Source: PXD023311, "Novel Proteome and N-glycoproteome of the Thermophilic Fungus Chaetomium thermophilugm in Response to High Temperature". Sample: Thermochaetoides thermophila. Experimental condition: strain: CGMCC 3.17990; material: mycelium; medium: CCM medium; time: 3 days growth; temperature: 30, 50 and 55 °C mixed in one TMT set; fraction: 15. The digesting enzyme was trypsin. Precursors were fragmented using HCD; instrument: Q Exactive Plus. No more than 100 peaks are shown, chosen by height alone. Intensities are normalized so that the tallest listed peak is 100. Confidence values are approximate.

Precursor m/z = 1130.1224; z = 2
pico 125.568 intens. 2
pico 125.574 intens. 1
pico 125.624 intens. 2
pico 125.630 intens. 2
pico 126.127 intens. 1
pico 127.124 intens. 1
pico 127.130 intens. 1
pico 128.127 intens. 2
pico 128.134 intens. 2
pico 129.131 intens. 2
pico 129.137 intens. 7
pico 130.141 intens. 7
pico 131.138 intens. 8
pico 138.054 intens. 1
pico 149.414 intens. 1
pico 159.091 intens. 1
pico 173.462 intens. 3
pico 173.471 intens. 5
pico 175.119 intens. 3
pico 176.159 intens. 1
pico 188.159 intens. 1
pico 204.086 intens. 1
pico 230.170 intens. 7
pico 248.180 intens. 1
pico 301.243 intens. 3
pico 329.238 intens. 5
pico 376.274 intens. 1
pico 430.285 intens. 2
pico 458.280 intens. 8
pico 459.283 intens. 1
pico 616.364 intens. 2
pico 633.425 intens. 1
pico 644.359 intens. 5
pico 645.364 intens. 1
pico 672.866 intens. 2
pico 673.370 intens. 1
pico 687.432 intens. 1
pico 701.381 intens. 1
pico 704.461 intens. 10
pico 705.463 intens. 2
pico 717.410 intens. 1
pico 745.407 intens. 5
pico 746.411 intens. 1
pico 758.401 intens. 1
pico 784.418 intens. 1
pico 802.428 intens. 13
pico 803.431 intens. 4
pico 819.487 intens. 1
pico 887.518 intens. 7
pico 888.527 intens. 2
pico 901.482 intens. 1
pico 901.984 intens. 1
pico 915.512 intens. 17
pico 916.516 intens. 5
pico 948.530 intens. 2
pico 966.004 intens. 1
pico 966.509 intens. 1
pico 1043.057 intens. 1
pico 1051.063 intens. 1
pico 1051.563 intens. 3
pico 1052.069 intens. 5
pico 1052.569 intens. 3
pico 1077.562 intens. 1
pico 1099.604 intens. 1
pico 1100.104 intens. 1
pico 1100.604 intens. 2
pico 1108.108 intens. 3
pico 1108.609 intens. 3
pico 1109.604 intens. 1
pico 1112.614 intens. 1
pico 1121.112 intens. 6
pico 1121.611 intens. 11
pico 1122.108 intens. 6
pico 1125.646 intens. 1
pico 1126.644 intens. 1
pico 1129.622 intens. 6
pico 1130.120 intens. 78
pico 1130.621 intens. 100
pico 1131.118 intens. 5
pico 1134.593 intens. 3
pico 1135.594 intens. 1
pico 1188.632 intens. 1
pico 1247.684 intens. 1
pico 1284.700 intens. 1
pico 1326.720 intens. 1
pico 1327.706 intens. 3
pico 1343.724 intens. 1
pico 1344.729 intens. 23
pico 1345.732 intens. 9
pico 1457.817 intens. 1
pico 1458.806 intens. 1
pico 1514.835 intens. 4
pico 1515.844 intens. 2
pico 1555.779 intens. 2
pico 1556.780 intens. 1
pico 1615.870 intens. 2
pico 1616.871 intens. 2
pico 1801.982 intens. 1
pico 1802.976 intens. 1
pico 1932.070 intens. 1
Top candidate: [TMT6plex]-VEWTGIPIGEEDATK[TMT6plex]R (99%)
Theoretical neutral mass: 2258.2312 Da | Precursor mass error: -0.4 ppm | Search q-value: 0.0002 | From protein: Putative chaperone binding protein (CTHT_0043630, G0S8W2)
Annotation: tag reporter at 126.127; tag reporter at 127.124; tag reporter at 127.130; tag reporter at 128.127; tag reporter at 128.134; tag reporter at 129.131; tag reporter at 129.137; tag reporter at 130.141; tag reporter at 131.138; immonium W at 159.091; y1 at 175.119; cleaved tag at 230.170; a1 at 301.243; b1 at 329.238; a2 at 430.285; b2 at 458.280; b2 M+1 at 459.283; a3 at 616.364; y3 at 633.425; b3 at 644.359; b3 M+1 at 645.364; y10(2+) at 672.866; y10(2+) M+1 at 673.370; y4-NH3 at 687.432; y4 at 704.461; y4 M+1 at 705.463; a4 at 717.410; b4 at 745.407; b4 M+1 at 746.411; b5-H2O at 784.418; b5 at 802.428; b5 M+1 at 803.431; y5 at 819.487; a6 at 887.518; a6 M+1 at 888.527; y14(2+) at 901.482; y14(2+) M+1 at 901.984; b6 at 915.512; b6 M+1 at 916.516; y6 at 948.530; y15(2+) at 966.004; y15(2+) M+1 at 966.509; b15(2+) at 1043.057; y7 at 1077.562; p-H2O(2+) at 1121.112; p-NH3(2+) at 1121.611; p-NH3(2+) M+1 at 1122.108; b8 at 1125.646; b8 M+1 at 1126.644; p(2+) at 1130.120; p(2+) M+1 at 1130.621; p(2+) M+2 at 1131.118; y8 at 1134.593; y8 M+1 at 1135.594; y9 at 1247.684; y10-H2O at 1326.720; y10-NH3 at 1327.706; y10 at 1344.729; y10 M+1 at 1345.732; y11 at 1457.817; y12 at 1514.835; y12 M+1 at 1515.844; b12 at 1555.779; b12 M+1 at 1556.780; y13 at 1615.870; y13 M+1 at 1616.871